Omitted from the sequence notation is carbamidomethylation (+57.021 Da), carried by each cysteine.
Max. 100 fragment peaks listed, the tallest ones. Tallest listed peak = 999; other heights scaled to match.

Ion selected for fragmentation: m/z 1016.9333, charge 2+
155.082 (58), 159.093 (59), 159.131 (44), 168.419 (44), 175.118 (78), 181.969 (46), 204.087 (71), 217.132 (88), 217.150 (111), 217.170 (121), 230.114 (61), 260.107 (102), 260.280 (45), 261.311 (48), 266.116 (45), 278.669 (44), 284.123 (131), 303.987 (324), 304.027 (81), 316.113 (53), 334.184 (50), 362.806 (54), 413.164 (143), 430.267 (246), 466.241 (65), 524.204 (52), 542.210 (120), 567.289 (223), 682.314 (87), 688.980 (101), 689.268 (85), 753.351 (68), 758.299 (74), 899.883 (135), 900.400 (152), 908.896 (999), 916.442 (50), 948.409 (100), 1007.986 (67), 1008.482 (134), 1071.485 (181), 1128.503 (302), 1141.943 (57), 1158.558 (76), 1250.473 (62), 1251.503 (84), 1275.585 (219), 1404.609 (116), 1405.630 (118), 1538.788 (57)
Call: SEPGEEEFGGNFADTGSFR
Reliability: 0.99
Elemental formula: C87H121N23O34 | Calculated monoisotopic mass: 2031.8446 Da | Precursor mass error: +3.6 ppm | Explained intensity: 51% | Backbone bonds with an ion: 10 of 18 | Order not shown by the fragments: S1-E2, P3-E6, G10-F12, G16-F18
Ion assignments:
ion	m/z
int PG	155.082
y1	175.118
int EPG-H2O	266.116
int EPG	284.123
int GEE	316.113
int EPGE	413.164
y4	466.241
int PGEEE	542.210
y5	567.289
y6	682.314
y7	753.351
y17-H2O++	899.883
y17++	908.896
y10	1071.485
y11	1128.503
y12	1275.585
y13	1404.609

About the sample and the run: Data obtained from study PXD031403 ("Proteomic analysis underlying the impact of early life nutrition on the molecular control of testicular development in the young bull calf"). The sample was sourced from Bos taurus. Recorded for this sample: material: testes parenchyma. Peptides were produced with trypsin as the protease. Instrument = Q Exactive; fragmentation = HCD.